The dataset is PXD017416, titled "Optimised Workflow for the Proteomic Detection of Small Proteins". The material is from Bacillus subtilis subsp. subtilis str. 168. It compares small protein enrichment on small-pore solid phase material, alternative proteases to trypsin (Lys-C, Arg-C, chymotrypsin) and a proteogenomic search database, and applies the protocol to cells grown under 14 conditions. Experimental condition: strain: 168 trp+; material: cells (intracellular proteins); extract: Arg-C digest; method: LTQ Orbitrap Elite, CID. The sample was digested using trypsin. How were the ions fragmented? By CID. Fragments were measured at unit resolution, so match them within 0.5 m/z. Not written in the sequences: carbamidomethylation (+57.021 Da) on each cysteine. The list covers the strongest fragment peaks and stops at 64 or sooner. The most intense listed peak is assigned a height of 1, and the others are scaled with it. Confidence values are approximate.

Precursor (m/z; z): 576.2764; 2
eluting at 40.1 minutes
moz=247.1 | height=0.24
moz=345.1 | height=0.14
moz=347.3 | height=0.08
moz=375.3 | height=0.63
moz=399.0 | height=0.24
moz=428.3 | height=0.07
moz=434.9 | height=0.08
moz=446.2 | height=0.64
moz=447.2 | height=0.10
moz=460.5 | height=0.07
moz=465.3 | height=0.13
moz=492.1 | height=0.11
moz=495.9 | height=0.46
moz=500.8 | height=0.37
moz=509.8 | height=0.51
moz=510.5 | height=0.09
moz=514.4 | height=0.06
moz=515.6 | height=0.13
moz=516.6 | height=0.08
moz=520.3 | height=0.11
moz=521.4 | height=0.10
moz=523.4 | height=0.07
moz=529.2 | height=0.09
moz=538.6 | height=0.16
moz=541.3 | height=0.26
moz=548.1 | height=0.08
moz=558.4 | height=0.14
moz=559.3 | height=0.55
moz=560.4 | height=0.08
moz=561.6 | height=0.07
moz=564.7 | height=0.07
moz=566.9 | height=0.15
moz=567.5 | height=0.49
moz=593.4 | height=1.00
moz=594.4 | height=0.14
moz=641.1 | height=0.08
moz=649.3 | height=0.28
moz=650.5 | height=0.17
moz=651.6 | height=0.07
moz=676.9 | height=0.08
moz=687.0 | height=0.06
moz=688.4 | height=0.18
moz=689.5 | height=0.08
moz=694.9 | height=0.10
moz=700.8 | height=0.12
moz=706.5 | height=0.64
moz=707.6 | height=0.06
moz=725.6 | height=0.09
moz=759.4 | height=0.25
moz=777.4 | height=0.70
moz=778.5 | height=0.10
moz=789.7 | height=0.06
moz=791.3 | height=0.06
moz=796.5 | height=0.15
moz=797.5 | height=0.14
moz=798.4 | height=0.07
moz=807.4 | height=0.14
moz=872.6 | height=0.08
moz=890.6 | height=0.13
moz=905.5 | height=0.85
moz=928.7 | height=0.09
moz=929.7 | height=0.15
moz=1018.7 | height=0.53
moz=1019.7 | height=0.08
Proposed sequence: GGDDTLFAKID
Posterior probability: 99%
Calculated mass: 1150.5506 Da | Precursor error: -10.7 ppm | Explained intensity: 62% | Cleavages seen: 7 of 10 | Organism: Bacillus subtilis
What each peak is: {"247.1": "y2", "345.1": "b4", "375.3": "y3", "446.2": "b5 or y4", "509.8": "b10^2", "541.3": "b6-18", "548.1": "y10^2", "559.3": "b6", "560.4": "b6 iso1", "567.5": "p-18^2", "593.4": "y5", "594.4": "y5 iso1", "688.4": "y6-18 or b7-18", "706.5": "y6", "707.6": "y6 iso1", "759.4": "b8-18", "777.4": "b8", "778.5": "b8 iso1", "807.4": "y7", "905.5": "b9", "1018.7": "b10", "1019.7": "b10 iso1"}